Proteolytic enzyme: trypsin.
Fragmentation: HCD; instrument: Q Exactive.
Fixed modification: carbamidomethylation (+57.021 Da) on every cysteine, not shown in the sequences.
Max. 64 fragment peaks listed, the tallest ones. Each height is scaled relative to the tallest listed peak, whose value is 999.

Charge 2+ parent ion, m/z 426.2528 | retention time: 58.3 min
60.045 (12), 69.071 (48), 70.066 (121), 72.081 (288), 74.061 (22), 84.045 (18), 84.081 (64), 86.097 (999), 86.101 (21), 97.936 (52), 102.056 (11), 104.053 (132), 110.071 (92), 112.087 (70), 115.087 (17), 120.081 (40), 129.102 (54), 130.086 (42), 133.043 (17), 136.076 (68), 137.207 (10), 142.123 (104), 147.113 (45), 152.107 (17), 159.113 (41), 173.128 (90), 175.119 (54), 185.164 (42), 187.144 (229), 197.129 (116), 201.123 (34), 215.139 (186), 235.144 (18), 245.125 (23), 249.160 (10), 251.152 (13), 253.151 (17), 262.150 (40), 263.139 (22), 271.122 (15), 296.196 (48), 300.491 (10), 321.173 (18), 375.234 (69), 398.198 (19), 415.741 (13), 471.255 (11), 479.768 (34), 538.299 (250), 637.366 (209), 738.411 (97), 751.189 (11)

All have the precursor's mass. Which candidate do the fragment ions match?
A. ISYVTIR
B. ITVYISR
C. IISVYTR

The peptide is ITVYISR (B).

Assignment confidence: 99%
Fragment matches: immonium S at 60.045; immonium V at 72.081; immonium T at 74.061; immonium L/I at 86.097; immonium R-NH3 at 112.087; immonium Y at 136.076; int TV-CO at 173.128; y1 at 175.119; a2 at 187.144; b2-H2O at 197.129; int TV at 201.123; b2 at 215.139; int VY-CO at 235.144; y2-NH3 at 245.125; y2 at 262.150; int VY at 263.139; b3-H2O at 296.196; y3 at 375.234; y4 at 538.299; y5 at 637.366; y6 at 738.411